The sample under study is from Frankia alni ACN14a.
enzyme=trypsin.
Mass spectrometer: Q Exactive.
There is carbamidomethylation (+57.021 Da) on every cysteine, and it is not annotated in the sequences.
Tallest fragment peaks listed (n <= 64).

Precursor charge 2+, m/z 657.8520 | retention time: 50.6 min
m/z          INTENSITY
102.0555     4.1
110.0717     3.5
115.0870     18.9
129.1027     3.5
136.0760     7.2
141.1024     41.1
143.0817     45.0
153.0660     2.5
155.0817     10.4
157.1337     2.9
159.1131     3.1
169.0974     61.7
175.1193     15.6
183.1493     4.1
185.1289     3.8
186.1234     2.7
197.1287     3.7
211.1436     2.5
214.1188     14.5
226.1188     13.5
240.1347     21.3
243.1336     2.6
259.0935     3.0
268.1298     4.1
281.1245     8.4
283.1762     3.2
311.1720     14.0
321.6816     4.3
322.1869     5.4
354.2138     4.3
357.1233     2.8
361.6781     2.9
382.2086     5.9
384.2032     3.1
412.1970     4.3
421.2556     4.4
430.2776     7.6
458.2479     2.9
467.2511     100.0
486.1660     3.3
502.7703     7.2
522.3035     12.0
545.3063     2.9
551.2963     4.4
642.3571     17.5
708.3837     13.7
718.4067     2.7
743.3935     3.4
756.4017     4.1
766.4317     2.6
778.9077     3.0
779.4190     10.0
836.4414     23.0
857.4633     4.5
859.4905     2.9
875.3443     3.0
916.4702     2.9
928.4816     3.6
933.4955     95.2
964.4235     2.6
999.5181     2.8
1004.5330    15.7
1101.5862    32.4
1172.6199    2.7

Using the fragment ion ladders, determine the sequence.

The 2+ precursor at m/z 657.8520 corresponds to a neutral mass of 1313.689 Da.

With water plus a proton (19.018) as the starting point, the y ladder from the C-terminus reads:
y1 175.1193: +156.1015 = R
y2 322.1869: +147.0676 = F
y3 421.2556: +99.0687 = V
y4 522.3035: +101.0479 = T
y5 708.3837: +186.0802 = W
y6 779.4190: +71.0353 = A
y7 836.4414: +57.0224 = G
y8 933.4955: +97.0541 = P
y9 1004.5330: +71.0375 = A
y10 1101.5862: +97.0532 = P
y11 1172.6199: +71.0337 = A
Interval from the last y ion to the full peptide (MH+): 142.08 = a gap consistent with A + A

b series read N-terminus first; origin at a proton (1.007):
b2 143.0817: +142.0744 = a gap consistent with A + A
b3 214.1188: +71.0371 = A
b4 311.1720: +97.0532 = P
b5 382.2086: +71.0366 = A

Combined: <142.0744>APAPGAWTVFR. These steps give only the mass of each gap.

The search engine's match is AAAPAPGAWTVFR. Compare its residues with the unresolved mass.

- AA: calculated 142.074, observed 142.0744
Total: 1313.688 Da calculated, 1313.689 Da from the precursor.

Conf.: near certain, 99%
What each peak is:
  175.1193 y1 +R
  322.1869 y2 +F
  421.2556 y3 +V
  522.3035 y4 +T
  708.3837 y5 +W
  779.4190 y6 +A
  836.4414 y7 +G
  933.4955 y8 +P
  467.2511 y8++
  1004.5330 y9 +A
  502.7703 y9++
  1101.5862 y10 +P
  551.2963 y10++
  1172.6199 y11 +A
  143.0817 b2 +AA
  214.1188 b3 +A
  311.1720 b4 +P
  382.2086 b5 +A
  916.4702 y8-NH3
  458.2479 y8-H2O++
  115.0870 a2
  186.1234 a3
  283.1762 a4
  354.2138 a5
  141.1024 AP-CO internal
  155.0817 PG internal
  169.0974 AP internal
  226.1188 APG internal
  240.1347 AAP internal
  412.1970 PGAW internal
Likely interfering peptide: EGGMEIEEVAATNPDALAR, 3+, precursor 658.31. Ions: y4 430.2776, y5 545.3063, y6 642.3571, y7 756.4017, b8 875.3443, y9 928.4816, y10 999.5181